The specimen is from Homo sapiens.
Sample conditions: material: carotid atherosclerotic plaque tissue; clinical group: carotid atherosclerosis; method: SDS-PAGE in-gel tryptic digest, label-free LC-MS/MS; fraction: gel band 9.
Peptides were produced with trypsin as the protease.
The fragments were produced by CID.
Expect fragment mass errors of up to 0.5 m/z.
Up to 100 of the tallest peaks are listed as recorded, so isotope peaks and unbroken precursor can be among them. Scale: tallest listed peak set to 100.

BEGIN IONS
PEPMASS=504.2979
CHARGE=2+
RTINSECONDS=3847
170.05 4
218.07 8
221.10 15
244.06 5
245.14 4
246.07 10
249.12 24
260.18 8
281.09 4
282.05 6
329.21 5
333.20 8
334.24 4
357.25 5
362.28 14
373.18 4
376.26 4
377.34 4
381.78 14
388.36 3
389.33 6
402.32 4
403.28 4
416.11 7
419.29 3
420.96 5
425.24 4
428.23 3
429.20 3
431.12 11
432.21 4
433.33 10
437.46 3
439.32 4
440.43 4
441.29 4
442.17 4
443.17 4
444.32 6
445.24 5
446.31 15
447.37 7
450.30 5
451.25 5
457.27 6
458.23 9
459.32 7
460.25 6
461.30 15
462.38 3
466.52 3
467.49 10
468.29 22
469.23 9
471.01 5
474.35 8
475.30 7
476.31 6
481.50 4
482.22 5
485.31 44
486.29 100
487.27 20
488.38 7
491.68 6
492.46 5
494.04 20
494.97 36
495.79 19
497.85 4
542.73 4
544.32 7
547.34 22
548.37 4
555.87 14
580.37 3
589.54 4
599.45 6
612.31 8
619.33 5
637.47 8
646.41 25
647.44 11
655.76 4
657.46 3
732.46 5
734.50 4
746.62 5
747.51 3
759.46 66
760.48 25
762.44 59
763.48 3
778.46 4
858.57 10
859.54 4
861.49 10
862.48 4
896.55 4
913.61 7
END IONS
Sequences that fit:
  QFGKTLSVK - secure
Mods: none
Calculated mass: 1006.5811 Da
Error: +0.1 ppm
Explained intensity: 21%
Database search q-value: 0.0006
Source protein: Polyadenylate-binding protein 4 (PABPC4, Q13310)
Organism: Homo sapiens
Measured neutral mass: 1006.581 Da
Termini: one end was not made by the enzyme
Residues the ladder does not order: Q1-F2, G3-K4, L6-S7
Identified fragments:
246.07,y2
446.31,y4
547.34,y5
732.46,y7
461.30,b4
762.44,b7
381.78,b7++
861.49,b8
444.32,b4-NH3
544.32,b5-H2O
494.97,parent-H2O++
462.38,b4 isotope
548.37,y5 isotope
763.48,b7 isotope